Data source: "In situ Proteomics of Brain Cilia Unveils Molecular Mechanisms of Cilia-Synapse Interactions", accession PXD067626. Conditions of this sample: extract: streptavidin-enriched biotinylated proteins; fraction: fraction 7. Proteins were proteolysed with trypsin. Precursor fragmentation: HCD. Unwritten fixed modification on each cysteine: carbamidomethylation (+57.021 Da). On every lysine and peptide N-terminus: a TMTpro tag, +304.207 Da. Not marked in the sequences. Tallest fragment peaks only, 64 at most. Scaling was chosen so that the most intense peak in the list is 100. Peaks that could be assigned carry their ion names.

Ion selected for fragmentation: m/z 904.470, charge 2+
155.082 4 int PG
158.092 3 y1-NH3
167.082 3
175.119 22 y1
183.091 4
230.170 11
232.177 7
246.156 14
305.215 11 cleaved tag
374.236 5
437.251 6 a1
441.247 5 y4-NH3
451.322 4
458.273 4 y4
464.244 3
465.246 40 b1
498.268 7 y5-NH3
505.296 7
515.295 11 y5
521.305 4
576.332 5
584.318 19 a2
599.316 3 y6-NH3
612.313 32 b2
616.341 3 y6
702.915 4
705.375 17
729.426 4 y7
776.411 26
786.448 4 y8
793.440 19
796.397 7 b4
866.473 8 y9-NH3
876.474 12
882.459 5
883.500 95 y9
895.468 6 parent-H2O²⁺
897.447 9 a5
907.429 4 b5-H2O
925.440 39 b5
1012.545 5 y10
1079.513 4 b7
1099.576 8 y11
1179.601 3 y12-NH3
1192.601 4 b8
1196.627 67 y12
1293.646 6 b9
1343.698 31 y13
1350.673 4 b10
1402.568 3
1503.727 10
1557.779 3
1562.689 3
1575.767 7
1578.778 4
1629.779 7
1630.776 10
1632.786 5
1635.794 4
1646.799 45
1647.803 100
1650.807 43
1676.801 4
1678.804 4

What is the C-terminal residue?
Arginine, R.

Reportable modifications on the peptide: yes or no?
No reportable modification.

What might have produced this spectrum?
CFPSEPGLTGPSVR
Confidence in the match: very strong, 99%
Runners-up: -

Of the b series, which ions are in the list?
b1, b2, b4, b5, b7, b8, b9 and b10.

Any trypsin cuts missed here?
It has none.